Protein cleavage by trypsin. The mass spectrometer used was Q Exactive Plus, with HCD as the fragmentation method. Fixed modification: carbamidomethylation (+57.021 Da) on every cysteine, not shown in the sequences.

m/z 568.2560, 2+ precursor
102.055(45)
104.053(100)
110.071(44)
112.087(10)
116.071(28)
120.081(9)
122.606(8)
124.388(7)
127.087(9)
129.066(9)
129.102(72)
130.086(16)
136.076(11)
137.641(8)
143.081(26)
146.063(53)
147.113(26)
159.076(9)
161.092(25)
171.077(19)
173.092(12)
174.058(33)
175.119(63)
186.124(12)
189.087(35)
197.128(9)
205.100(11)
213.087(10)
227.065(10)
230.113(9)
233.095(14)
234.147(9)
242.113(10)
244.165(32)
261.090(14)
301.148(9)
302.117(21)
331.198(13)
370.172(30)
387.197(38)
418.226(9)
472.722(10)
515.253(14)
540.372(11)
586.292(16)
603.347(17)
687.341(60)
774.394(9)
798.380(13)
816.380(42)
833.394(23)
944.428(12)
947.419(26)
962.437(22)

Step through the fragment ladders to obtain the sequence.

The precursor is at m/z 568.2560, its charge is 2+, and its neutral mass is 1134.497 Da.

The y ions, taken from the C-terminus, build up from water plus a proton (19.018):
y1 175.119: +156.101 = R
y3 387.197: +212.078 = a gap that could be D + P
y4 515.253: +128.056 = Q
y5 586.292: +71.039 = A
y6 687.341: +101.049 = T
y7 816.380: +129.039 = E
y8 947.419: +131.039 = M
What is left from the last y ion to MH+: 188.09 = a gap that could be S + T

Combined: <188.09>METAQ<212.078>R. These steps give only the mass of each gap.

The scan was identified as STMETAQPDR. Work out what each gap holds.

The gap of 188.09 is ST, calculated 188.080.
The gap of 212.078 is PD, calculated 212.080.
Its calculated mass is 1134.498 Da, and the precursor gives 1134.497.

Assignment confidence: 99%
Ions assigned: 104.053 -> imm. M; 175.119 -> y1; 687.341 -> y6; 102.055 -> imm. E; 816.380 -> y7; 387.197 -> y3; 189.087 -> b2; 370.172 -> y3-17; 947.419 -> y8; 161.092 -> a2; 302.117 -> b3-18; 171.077 -> b2-18; 586.292 -> y5; 233.095 -> internal TM; 261.090 -> internal ME; 515.253 -> y4; 798.380 -> y7-18; 173.092 -> internal TA; 205.100 -> internal TM-28; 112.087 -> imm. R-17; 213.087 -> internal PD; 301.148 -> internal TAQ